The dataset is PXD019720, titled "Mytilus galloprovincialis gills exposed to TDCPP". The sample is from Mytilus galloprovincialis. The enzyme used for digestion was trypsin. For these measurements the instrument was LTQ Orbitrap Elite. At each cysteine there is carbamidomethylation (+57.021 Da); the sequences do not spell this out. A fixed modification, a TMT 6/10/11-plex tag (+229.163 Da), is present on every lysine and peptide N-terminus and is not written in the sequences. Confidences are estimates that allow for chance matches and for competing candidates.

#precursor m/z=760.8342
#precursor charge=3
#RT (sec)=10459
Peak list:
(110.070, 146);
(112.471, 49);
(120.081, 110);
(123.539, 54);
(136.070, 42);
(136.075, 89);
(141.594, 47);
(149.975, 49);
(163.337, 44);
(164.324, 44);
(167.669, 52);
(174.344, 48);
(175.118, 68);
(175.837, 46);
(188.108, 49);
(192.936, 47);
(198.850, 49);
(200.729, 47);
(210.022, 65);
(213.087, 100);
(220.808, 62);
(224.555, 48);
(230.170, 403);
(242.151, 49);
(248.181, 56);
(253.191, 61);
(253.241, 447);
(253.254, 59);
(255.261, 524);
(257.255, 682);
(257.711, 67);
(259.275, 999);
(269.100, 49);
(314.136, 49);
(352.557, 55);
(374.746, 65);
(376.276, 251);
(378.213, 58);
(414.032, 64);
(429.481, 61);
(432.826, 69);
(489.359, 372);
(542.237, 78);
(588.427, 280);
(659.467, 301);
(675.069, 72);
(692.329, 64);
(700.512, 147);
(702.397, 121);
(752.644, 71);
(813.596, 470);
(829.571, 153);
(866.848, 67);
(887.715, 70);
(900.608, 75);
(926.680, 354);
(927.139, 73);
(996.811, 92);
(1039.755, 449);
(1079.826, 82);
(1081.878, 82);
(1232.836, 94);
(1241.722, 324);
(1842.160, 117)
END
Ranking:
- KIIIIPDEAGLAVLK 0.99
Molecular formula: C99[13C]12H193N20[15N]3O26
Explained intensity: 38%
Cleavages seen: 10 of 14
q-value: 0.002
Measured neutral mass: 2279.481 Da
Specificity: one end was not made by the enzyme
Annotated peaks:
* 230.170 = tag ion
* 242.151 = int AGL
* 376.276 = y1
* 489.359 = y2
* 588.427 = y3
* 659.467 = y4
* 700.512 = b2
* 813.596 = b3
* 829.571 = y6
* 900.608 = y7
* 926.680 = b4
* 1039.755 = b5
* 1241.722 = y10